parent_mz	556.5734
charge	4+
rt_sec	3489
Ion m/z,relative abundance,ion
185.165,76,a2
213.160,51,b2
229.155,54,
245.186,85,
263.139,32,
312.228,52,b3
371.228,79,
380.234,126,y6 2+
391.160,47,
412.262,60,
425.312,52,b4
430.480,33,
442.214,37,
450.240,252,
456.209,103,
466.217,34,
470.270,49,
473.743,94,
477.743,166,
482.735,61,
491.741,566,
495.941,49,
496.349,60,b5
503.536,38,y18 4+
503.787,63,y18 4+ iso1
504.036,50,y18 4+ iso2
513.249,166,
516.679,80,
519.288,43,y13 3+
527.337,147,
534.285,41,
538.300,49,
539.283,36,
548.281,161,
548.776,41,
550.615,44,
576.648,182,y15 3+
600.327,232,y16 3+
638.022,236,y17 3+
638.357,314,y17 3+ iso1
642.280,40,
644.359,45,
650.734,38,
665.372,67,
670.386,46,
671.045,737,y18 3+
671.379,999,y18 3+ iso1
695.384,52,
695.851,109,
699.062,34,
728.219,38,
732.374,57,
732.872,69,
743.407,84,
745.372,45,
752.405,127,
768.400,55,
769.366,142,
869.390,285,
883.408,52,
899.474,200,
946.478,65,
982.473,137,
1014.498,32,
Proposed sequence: VIVIAATNRPNSIDPALRRF (prob. 0.90)
Modified residues: none; Elemental formula: C99H167N31O27; Precursor error: -0.1 ppm; Protein's organism: Chlamydomonas reinhardtii; Cleavage: one end was not made by the enzyme; Order not fixed by the main ion series: V1-I2, A6-T7, N8-D14, P15-F20

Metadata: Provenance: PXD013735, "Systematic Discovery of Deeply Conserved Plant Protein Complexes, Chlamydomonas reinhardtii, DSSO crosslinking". The sample material stems from Chlamydomonas reinhardtii. Recorded for this sample: run type: fraction series; strain: UTEX 90; material: whole-cell native extract; treatment: DSSO crosslinking (0.5 mM, 1 hour); extract: size exclusion chromatography fraction of native extract; fraction: SEC fraction 14. Digest: chymotrypsin. The spectra come from Orbitrap Fusion Lumos, and fragmentation was by CID.